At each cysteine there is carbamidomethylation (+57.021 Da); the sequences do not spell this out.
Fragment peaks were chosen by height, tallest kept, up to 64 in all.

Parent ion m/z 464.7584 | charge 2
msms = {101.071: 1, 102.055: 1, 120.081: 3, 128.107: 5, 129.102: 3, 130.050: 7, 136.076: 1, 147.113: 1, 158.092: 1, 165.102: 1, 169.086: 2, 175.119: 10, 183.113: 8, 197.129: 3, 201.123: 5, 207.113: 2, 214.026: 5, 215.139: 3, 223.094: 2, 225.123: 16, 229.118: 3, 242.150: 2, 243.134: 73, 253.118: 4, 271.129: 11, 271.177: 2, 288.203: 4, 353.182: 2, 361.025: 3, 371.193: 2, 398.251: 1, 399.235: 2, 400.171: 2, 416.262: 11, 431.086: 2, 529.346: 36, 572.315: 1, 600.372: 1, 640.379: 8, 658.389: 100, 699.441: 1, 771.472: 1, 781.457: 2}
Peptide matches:
#1 (ac)-DIELQIR - very likely
Formula: C40H69N11O14
Theoretical neutral mass: 927.5025 Da
Mass error: -0.3 ppm
Cleavages seen: 6 of 6
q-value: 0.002
From protein: Dynamin-1-like protein (DNM1L, O00429)
Protein positions: 161-167
Organism: Homo sapiens
Neutral mass: 927.502 Da
Fragment ions:
175.119  y1
288.203  y2
416.262  y3
529.346  y4
658.389  y5
771.472  y6
271.129  b2
400.171  b3
158.092  y1-NH3
271.177  y2-NH3
398.251  y3-H2O
399.235  y3-NH3
640.379  y5-H2O
253.118  b2-H2O
130.050  a1
243.134  a2
242.150  internal LQ
353.182  internal ELQ-H2O
371.193  internal ELQ
101.071  immonium Q
102.055  immonium E

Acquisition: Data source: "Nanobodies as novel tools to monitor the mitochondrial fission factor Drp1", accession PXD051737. The sample is from Homo sapiens. Sample conditions: strain: HEK293; material: cell lysate pull-down (bound fraction); extract: nanotrap immunoprecipitation. Enzyme used for proteolysis: trypsin. The peptides were measured on Q Exactive HF. Processing: isotope clusters collapsed and converted to charge 1; other peaks left as measured.